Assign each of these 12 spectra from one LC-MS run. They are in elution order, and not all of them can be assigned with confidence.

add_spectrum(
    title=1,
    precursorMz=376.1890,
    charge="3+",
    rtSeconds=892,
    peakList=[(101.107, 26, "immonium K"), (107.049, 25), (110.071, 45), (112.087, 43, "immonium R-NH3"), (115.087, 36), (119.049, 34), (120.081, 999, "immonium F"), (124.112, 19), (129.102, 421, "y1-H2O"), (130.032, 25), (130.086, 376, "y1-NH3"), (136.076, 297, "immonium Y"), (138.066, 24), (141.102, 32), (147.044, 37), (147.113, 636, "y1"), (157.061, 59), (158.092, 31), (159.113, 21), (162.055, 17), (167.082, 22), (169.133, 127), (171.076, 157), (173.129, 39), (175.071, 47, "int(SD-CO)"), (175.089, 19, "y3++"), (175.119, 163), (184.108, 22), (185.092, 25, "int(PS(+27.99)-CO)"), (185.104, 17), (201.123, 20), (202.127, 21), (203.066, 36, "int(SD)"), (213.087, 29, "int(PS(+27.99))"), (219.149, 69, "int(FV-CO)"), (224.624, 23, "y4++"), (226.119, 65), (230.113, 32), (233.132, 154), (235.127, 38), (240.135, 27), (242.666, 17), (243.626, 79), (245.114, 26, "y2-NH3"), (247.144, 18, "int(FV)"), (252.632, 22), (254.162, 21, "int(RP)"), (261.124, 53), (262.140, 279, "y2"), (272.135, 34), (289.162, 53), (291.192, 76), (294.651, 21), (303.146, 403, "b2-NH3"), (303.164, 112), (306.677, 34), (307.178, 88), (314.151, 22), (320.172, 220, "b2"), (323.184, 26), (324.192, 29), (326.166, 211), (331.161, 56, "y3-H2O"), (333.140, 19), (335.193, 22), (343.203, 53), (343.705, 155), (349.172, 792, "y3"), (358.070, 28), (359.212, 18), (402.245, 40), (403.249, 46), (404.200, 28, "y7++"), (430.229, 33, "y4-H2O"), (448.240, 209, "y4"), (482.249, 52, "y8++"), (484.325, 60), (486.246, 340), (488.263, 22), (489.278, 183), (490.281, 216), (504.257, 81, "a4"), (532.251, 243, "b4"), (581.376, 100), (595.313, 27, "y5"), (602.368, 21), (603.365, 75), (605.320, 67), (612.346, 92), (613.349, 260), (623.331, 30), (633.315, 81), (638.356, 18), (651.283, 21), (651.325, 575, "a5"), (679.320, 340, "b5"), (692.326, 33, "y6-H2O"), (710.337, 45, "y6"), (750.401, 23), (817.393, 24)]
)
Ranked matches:
1) YRPS(+27.99)FVSDK: leaning

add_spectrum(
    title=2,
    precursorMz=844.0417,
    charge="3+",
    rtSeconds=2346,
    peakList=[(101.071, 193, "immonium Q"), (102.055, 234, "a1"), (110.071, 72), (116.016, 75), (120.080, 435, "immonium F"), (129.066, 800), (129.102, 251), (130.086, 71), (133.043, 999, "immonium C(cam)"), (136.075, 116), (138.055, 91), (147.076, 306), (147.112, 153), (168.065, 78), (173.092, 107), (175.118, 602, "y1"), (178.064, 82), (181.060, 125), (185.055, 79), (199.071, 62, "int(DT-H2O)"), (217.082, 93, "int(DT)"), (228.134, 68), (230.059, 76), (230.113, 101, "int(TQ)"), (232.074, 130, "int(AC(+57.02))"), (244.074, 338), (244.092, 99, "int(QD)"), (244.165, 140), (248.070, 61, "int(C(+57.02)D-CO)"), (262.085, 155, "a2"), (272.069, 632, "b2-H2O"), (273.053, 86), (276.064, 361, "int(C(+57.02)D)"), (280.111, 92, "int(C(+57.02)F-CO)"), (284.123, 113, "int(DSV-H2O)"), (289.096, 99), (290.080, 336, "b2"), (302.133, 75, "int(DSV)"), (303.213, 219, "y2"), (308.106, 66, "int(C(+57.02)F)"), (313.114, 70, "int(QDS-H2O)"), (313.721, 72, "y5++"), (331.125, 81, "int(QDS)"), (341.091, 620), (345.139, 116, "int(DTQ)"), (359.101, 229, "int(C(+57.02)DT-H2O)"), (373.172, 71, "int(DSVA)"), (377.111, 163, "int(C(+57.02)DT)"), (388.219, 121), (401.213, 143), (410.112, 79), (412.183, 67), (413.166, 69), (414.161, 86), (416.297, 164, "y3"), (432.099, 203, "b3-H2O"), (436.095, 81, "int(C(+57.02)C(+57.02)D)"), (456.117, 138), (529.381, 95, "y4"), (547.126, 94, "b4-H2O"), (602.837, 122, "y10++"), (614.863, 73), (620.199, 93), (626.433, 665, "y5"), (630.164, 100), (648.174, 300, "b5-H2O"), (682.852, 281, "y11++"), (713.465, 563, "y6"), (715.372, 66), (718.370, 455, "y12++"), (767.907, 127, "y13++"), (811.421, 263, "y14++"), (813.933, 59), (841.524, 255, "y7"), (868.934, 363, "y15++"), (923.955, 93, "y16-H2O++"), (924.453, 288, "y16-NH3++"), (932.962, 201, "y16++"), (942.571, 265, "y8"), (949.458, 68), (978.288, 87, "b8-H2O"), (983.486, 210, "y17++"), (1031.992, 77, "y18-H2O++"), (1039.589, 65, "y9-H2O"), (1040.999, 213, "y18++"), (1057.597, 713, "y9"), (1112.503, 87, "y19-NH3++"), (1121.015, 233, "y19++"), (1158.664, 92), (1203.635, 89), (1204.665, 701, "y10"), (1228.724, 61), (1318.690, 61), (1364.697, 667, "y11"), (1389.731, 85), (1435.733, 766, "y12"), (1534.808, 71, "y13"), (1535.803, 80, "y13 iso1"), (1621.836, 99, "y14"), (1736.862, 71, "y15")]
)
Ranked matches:
1) EC(+57.02)C(+57.02)DTQDSVAC(+57.02)FS(+27.99)TQSPLLKR: fairly confident
Monoisotopic mass: 2529.0934 Da
Backbone bonds with an ion: 19 of 20
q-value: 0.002

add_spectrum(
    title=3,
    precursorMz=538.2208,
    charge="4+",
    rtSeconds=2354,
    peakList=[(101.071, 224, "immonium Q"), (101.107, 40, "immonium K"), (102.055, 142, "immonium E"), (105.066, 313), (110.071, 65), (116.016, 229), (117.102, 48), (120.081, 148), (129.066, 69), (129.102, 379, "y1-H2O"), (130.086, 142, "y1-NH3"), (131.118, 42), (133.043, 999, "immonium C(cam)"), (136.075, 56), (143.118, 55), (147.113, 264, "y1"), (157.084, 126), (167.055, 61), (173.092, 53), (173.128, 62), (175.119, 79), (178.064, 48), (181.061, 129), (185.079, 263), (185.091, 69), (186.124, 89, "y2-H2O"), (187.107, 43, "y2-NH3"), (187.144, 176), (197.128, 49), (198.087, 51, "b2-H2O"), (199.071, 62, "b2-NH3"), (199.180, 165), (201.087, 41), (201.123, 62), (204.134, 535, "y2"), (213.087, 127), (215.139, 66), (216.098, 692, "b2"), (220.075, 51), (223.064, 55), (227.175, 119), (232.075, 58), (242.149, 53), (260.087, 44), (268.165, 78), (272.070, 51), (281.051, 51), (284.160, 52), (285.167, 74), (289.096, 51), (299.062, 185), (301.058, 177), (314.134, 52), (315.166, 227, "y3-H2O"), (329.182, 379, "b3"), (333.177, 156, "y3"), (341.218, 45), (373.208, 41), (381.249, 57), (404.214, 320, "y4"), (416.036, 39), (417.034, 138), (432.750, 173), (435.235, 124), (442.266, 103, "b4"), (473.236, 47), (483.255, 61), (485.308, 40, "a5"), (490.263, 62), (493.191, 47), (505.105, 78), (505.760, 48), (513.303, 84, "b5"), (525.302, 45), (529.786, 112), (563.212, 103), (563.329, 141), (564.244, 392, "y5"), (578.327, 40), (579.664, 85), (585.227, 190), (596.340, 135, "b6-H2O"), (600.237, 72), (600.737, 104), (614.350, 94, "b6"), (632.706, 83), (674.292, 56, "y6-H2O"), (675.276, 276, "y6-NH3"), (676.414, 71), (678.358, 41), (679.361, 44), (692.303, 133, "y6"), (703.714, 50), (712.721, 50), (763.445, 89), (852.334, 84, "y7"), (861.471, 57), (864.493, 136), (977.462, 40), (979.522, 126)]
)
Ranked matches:
1) SQLLATLC(+57.02)SGDVC(+57.02)QC(+57.02)AEGK and an iron(III) ion in place of three protons (+52.911 Da), position not fixed by the fragments: fairly confident

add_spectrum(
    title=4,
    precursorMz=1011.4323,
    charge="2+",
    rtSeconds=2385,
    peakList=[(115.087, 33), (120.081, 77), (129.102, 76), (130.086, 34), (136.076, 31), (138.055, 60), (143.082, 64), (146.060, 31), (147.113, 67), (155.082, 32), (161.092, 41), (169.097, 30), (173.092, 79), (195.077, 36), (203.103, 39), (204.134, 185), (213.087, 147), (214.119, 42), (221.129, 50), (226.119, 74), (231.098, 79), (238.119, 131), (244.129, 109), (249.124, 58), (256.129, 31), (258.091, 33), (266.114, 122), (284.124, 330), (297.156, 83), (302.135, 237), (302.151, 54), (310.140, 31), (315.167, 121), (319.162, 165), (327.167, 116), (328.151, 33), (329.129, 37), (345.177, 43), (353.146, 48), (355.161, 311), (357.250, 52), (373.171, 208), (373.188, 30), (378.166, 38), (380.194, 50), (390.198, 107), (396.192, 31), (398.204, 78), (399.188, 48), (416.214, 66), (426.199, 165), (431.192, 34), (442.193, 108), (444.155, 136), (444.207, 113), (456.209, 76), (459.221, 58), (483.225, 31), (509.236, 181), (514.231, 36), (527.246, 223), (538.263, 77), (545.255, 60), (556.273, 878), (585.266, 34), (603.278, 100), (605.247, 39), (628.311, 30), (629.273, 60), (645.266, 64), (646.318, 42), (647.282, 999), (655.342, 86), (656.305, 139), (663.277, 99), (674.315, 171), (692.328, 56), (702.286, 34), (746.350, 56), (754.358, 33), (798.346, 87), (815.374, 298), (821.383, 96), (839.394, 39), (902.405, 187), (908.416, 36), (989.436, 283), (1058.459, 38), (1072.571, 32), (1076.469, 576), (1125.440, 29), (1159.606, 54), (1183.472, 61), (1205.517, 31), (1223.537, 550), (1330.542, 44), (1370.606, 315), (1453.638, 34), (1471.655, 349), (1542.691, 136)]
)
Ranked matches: no reliable match

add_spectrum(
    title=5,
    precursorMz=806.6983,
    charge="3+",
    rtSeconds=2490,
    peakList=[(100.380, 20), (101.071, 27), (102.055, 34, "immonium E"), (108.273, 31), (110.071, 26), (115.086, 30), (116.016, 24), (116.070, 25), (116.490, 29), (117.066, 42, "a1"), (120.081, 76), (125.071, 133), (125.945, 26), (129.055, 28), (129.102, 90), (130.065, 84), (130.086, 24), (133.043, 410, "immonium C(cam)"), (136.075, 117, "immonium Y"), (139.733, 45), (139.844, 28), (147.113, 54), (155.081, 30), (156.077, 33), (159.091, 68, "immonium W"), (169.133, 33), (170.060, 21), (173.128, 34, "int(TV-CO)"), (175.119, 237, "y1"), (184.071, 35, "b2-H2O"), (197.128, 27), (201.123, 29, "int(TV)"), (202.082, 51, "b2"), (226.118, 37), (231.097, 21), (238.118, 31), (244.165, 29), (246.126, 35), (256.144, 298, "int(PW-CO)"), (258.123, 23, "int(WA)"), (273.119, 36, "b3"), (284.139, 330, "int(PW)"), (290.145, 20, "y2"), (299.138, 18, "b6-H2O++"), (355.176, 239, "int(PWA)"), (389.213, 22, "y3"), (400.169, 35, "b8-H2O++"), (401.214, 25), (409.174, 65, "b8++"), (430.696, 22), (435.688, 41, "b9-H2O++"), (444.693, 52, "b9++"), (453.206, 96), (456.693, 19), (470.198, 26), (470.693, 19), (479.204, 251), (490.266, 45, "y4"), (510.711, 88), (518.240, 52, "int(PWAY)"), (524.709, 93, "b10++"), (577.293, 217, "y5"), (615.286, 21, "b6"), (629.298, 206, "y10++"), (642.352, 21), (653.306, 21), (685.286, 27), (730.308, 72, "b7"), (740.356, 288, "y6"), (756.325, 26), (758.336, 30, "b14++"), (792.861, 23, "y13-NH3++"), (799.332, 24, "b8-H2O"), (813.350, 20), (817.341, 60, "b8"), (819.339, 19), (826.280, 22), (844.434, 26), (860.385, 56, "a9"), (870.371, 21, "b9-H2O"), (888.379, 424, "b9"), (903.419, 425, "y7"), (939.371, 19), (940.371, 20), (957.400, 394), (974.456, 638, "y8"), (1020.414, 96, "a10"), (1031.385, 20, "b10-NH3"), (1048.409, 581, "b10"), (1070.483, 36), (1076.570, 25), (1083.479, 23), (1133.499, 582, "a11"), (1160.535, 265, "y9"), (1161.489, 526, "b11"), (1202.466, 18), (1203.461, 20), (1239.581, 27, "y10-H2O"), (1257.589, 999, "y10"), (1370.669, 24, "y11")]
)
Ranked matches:
1) (+57.02)-SGAGREDSAC(+57.02)IPWAYYSTVDR: leaning

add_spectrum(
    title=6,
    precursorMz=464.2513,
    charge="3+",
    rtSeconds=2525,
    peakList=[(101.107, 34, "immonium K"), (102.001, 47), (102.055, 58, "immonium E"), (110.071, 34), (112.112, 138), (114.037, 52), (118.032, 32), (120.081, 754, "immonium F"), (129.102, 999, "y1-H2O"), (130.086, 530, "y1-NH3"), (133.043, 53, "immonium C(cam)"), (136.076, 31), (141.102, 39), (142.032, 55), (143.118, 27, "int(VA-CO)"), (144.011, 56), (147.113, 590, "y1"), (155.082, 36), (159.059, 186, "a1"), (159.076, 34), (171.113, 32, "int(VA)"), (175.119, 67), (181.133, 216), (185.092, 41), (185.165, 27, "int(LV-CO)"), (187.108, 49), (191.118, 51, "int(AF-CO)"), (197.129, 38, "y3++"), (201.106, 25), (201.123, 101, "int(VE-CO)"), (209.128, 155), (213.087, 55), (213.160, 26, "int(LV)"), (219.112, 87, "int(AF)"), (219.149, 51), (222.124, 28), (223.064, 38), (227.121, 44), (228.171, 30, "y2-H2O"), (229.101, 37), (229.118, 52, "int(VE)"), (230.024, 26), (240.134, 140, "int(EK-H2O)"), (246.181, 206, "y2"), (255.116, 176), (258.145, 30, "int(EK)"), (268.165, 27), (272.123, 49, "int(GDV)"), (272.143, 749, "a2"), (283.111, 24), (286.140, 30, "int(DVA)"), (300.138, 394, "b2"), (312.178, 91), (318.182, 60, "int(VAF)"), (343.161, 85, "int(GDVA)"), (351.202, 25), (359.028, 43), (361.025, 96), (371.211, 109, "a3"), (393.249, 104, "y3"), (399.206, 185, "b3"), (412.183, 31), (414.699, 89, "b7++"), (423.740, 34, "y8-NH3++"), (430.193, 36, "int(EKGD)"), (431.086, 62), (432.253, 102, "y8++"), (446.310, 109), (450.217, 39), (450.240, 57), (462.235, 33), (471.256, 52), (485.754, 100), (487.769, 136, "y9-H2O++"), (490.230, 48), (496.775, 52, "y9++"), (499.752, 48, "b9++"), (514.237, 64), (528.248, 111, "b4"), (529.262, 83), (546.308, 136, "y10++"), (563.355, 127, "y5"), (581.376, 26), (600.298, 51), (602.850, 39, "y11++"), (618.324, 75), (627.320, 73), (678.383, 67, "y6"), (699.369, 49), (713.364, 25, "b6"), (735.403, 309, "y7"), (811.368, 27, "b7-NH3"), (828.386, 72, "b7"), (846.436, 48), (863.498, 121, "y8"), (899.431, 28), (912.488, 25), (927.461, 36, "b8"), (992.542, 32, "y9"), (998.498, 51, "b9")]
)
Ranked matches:
1) (+26.02)-C(+57.02)LVEKGDVAFVK: fairly confident
Monoisotopic mass: 1389.7326 Da
Backbone bonds with an ion: 11 of 11
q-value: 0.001

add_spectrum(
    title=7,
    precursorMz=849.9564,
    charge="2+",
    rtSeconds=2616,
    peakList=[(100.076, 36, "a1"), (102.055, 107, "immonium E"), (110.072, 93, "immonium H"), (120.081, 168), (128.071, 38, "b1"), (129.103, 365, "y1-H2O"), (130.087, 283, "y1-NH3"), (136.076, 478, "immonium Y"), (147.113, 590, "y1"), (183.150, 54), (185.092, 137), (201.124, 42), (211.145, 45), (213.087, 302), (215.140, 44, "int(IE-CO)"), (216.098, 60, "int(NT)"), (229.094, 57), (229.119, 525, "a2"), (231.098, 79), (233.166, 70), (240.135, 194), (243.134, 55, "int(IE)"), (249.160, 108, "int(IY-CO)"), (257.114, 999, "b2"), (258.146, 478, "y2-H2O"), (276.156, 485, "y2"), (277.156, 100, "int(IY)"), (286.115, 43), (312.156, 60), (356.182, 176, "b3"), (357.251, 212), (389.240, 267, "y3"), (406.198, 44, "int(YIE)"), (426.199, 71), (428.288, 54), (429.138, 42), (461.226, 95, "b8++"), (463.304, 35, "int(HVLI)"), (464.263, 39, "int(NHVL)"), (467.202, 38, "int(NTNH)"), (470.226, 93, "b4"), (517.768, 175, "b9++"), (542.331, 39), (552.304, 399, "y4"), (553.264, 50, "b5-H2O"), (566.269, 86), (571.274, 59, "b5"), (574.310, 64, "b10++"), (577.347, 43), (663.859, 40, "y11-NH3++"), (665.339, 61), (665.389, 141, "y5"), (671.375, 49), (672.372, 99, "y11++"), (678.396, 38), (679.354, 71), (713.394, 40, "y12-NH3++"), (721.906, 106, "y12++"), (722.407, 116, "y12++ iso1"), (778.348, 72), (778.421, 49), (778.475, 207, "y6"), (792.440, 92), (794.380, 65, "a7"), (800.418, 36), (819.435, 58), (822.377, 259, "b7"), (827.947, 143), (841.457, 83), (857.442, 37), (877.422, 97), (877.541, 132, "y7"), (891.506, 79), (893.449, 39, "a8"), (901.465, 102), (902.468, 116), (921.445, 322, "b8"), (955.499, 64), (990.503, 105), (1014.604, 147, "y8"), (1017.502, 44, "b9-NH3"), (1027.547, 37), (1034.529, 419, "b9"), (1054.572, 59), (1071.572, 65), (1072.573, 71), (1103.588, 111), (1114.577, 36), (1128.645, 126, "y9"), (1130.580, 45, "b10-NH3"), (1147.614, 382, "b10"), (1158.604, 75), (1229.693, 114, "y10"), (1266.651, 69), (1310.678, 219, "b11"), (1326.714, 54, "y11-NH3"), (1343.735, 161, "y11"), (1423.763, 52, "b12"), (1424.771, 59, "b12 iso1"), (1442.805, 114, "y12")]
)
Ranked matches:
1) (+26.02)-TEVNTNHVLIYIEK: fairly confident
Monoisotopic mass: 1697.8988 Da
Backbone bonds with an ion: 13 of 13
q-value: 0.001

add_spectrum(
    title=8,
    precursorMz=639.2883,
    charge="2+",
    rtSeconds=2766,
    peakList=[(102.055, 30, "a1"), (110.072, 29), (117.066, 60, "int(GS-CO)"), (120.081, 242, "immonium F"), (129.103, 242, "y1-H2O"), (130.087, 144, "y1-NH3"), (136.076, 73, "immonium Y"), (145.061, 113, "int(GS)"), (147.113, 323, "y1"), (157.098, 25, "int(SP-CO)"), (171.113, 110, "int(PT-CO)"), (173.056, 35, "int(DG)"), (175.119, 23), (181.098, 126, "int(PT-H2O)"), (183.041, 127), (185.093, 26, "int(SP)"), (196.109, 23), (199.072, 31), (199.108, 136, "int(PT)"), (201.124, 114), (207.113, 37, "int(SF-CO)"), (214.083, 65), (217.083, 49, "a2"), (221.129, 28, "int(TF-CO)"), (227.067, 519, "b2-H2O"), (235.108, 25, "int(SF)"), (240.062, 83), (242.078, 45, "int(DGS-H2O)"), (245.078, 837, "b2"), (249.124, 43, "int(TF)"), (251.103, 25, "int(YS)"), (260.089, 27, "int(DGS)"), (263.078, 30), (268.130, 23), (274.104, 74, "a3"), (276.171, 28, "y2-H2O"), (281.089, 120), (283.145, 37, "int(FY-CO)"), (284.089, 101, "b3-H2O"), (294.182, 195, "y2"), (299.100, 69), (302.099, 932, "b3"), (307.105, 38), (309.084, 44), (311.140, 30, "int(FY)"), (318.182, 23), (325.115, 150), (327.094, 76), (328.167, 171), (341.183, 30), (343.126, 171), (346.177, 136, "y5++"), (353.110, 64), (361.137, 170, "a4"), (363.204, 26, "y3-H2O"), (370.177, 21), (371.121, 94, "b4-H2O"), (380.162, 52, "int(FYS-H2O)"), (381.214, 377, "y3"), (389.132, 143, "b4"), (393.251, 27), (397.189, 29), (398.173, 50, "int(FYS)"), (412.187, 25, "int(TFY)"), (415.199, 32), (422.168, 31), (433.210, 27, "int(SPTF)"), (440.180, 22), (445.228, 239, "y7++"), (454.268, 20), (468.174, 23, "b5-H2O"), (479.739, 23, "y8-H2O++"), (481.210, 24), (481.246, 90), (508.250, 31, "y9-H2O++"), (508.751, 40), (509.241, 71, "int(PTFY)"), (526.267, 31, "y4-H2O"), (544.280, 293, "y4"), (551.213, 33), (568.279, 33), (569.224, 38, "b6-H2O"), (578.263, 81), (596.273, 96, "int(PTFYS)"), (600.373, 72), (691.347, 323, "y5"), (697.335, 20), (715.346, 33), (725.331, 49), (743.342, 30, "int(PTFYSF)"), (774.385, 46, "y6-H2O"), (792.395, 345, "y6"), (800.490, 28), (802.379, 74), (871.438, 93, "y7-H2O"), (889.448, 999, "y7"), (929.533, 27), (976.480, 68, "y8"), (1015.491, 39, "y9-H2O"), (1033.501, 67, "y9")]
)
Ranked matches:
1) (+27.99)-TDGSPTFYSFK: fairly confident
2) T(+27.99)DGSPTFYSFK: doubtful
Monoisotopic mass: 1276.5612 Da
Backbone bonds with an ion: 9 of 10
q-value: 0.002

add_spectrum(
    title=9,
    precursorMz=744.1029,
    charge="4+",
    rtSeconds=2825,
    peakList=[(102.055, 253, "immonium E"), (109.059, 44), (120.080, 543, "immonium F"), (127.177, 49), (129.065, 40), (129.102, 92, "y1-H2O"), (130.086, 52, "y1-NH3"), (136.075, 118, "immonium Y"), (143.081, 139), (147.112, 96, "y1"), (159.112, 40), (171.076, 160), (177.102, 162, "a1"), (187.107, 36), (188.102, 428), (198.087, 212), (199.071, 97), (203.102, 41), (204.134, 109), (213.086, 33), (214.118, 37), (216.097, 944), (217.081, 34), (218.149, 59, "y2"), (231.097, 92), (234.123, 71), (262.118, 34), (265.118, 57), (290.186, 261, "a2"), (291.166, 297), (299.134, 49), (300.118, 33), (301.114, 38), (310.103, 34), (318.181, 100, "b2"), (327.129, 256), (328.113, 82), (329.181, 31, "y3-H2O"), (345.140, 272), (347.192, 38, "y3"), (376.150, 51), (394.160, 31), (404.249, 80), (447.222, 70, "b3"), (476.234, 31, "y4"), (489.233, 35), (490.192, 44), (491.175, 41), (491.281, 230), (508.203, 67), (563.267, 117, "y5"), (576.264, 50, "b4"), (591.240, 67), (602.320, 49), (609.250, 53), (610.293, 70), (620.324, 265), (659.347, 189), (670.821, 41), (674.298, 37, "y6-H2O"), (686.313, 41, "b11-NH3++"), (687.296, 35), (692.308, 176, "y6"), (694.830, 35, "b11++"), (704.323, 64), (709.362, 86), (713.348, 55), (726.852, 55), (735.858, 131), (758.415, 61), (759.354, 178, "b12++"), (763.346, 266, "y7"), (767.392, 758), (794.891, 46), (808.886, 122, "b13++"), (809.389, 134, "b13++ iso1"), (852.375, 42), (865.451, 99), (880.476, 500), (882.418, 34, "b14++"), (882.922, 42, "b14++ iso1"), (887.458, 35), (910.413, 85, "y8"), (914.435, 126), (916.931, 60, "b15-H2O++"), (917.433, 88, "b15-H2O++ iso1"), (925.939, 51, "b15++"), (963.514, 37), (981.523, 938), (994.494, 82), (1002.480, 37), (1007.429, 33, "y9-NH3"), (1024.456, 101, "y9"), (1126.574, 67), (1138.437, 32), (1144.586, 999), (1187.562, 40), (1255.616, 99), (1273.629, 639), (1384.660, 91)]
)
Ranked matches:
1) (+57.02)-FLEEAKNHYQAEVFSVNFAESEEAK: leaning

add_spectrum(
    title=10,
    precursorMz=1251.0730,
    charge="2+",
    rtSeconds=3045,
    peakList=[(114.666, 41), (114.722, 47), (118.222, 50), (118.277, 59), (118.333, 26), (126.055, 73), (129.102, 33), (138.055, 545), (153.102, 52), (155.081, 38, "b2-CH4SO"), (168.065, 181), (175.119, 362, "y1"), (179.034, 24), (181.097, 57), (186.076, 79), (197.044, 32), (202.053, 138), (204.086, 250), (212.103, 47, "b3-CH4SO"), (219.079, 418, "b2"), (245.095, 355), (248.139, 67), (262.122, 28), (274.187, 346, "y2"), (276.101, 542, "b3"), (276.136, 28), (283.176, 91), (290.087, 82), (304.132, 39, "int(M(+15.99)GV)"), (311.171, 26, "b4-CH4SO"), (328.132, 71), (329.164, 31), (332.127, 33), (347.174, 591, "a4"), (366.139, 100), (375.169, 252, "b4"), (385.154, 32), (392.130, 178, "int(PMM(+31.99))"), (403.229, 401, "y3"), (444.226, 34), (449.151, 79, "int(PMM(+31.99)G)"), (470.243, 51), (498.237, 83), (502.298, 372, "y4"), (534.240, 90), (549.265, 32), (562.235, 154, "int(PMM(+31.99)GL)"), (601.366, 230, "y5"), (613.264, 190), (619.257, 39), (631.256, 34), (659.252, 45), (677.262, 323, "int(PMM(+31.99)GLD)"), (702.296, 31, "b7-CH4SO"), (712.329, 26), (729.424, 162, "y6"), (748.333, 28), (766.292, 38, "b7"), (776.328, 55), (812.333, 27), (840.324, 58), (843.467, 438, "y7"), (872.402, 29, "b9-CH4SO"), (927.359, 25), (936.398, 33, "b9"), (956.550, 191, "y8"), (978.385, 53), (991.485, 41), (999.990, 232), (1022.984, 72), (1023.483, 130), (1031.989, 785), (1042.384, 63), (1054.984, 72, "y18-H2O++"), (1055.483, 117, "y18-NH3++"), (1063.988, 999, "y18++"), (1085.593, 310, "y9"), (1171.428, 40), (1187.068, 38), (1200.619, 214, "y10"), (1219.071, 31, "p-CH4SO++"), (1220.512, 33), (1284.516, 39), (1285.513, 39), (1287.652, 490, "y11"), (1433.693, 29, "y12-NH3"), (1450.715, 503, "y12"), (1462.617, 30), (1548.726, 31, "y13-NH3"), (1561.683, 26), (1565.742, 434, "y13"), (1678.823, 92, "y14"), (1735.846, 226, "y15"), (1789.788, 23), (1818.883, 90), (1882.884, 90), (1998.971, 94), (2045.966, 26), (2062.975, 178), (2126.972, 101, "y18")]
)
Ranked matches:
1) AM(+15.99)GVPMM(+31.99)GLDYSDEINQVVEVR: tentative
2) AM(+15.99)GVPM(+31.99)MGLDYSDEINQVVEVR: doubtful

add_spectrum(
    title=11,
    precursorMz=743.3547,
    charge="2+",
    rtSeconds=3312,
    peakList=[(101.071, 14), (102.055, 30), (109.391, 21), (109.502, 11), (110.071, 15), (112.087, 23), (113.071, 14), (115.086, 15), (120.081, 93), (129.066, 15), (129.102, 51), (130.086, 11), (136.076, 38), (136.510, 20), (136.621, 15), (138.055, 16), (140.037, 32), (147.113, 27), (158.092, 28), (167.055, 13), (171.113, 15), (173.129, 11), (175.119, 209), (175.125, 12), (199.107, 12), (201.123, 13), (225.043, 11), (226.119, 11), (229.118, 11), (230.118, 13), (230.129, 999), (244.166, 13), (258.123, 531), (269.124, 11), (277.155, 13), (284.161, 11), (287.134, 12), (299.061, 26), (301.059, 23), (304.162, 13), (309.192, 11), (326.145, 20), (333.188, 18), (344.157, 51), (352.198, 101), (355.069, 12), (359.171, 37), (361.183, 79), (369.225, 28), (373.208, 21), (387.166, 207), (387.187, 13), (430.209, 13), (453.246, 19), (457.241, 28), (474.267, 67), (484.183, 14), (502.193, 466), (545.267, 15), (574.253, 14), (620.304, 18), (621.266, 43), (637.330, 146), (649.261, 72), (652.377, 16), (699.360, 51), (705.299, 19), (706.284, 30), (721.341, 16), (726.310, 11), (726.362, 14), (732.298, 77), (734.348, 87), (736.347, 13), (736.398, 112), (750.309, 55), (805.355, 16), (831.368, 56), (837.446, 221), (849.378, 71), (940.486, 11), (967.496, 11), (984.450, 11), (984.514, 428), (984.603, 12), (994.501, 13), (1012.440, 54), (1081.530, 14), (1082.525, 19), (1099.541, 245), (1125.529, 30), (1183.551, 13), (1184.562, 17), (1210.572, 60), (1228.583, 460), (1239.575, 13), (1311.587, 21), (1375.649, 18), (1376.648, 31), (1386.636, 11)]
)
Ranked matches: unidentified

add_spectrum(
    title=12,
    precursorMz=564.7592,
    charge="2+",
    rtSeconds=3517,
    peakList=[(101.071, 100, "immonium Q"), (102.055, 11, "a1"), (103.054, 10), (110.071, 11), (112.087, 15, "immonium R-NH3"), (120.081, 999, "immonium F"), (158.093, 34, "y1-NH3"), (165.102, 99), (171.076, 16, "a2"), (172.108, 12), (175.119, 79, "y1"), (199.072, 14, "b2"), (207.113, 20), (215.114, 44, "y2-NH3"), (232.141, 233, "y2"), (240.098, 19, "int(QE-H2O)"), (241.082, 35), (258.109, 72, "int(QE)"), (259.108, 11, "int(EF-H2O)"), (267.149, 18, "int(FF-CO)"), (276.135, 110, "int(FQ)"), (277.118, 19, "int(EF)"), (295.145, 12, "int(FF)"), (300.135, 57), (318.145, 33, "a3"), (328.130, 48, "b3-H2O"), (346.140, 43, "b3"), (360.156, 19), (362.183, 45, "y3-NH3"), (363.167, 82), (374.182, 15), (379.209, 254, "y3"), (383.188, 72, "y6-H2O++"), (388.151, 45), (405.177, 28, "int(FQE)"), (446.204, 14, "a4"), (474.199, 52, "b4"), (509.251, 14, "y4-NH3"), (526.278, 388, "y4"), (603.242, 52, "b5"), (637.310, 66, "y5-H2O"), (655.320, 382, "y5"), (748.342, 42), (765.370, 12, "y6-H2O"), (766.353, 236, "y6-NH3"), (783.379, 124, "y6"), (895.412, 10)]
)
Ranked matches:
1) ES(-18.01)FQEFFGR: leaning
2) E(-18.01)SFQEFFGR: doubtful

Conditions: The sample under study is from Mus musculus. Recorded for this sample: material: blood plasma. The sample was digested using trypsin. MS2 fragmentation method: HCD.